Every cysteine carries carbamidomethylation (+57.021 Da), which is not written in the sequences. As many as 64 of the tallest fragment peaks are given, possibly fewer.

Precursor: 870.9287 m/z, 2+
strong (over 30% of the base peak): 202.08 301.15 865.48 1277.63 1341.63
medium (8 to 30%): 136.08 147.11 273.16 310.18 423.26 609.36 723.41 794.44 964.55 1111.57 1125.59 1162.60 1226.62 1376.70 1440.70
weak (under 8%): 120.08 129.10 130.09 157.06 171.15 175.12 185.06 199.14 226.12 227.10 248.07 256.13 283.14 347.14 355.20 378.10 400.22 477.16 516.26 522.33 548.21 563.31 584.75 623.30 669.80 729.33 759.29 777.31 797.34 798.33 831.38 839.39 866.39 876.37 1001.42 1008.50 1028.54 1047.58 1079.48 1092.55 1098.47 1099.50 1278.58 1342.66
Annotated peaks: {"y(1) +K": 147.11, "y(2) +Y": 310.18, "y(3) +L": 423.26, "y(4) +V": 522.33, "y(5) +S": 609.36, "y(6) +N": 723.41, "y(7) +A": 794.44, "y(8) +A": 865.48, "y(9) +V": 964.55, "y(10) +M[Oxidation]": 1111.57, "y(11) +D": 1226.62, "y(12) +D": 1341.63, "y(13) +V": 1440.70, "b(2) +SN": 202.08, "b(3) +V": 301.15, "b(4) +V": 400.22, "b(7) +DDM[Oxidation]": 777.31, "b(8) +V": 876.37, "y(1)-H2O": 129.10, "y(1)-NH3": 130.09, "y(10)-CH4SO": 1047.58, "y(11)-CH4SO": 1162.60, "y(12)-CH4SO": 1277.63, "y(13)-CH4SO": 1376.70, "b(2)-NH3": 185.06, "b(3)-H2O": 283.14, "b(7)-H2O": 759.29, "b(10)-NH3": 1001.42, "a(3)": 273.16, "internal VV-CO": 171.15, "internal VV": 199.14, "internal VDDM[Oxidation]": 477.16, "imm. Y": 136.08}
Best candidate: SNVVDDM[Oxidation]VAANSVLYK
Match confidence: 99%
PTMs: oxidation on M7 | Calculated monoisotopic mass: 1739.8400 Da | Precursor mass error: +1.6 ppm | Bonds covered: 14 of 15 | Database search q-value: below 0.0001 | Protein: inositol-3-phosphate synthase (SMACR_06543, A0A8S8ZXD5) | Species: Sordaria macrospora | Precursor neutral mass: 1739.843 Da

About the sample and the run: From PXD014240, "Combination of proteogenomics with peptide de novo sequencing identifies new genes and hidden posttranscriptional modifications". Species of origin: Sordaria macrospora. Recorded for this sample: strain: R19027 (wild type); genotype: wild type; genome: PRJNA391581; material: mycelium; time: 7 days; medium: BMM liquid medium; method: trypsin digestion, pH 8. Digested with trypsin.